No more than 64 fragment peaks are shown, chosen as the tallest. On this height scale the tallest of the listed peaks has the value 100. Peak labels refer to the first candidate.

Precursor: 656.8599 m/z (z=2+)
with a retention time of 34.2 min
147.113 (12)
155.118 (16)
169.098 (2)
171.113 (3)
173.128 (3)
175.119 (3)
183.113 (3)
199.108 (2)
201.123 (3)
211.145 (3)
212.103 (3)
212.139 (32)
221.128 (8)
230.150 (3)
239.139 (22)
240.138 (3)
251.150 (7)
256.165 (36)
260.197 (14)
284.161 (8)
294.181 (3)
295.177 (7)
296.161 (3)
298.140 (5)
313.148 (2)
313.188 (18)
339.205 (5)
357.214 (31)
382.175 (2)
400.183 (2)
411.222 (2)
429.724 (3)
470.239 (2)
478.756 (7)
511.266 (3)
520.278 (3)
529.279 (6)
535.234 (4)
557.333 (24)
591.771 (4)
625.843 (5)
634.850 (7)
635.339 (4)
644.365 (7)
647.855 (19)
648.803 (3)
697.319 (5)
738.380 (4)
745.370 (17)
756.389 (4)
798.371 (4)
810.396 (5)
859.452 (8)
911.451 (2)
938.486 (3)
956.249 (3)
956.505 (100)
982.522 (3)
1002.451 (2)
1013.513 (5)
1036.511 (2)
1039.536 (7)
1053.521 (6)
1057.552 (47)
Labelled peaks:
m/z 147.11: y1 +K
m/z 260.20: y2 +L
m/z 557.33: y5 +PAE
m/z 644.37: y6 +S
m/z 859.45: y8 +NT
m/z 956.51: y9 +P
m/z 478.76: y9^2+
m/z 1057.55: y10 +T
m/z 529.28: y10^2+
m/z 256.17: b2 +[Delta:H(2)C(2)]-TK
m/z 357.21: b3 +T
m/z 756.39: b7
m/z 1053.52: b10 +PAE
m/z 938.49: y9-H2O
m/z 470.24: y9-NH3^2+
m/z 1039.54: y10-H2O
m/z 520.28: y10-H2O^2+
m/z 239.14: b2-NH3
m/z 339.21: b3-H2O
m/z 738.38: b7-H2O
m/z 647.86: precursor-H2O^2+
m/z 169.10: PA internal
m/z 171.11: TP-CO internal
m/z 199.11: TP internal
m/z 212.10: PN internal
m/z 212.14: KT-H2O internal
m/z 230.15: KT internal
m/z 298.14: PAE internal
m/z 400.18: PNTS internal
m/z 411.22: PAEL internal
Putative peptide: [Delta:H(2)C(2)]-TKTPNTSPAELK (possible)

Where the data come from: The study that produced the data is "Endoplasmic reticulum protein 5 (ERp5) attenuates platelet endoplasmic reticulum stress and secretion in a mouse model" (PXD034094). Origin (species): Mus musculus. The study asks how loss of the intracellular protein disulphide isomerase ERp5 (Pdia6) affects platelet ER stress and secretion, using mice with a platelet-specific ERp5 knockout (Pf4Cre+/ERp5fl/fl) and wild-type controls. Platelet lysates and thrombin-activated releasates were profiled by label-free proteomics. Sample conditions: genotype: wild type; material: platelet releasate; treatment: thrombin 0.5 U/ml; time: 5 min; sex: male. Digest: trypsin. The peptide ions were fragmented by HCD; the mass spectrometer was Q Exactive HF.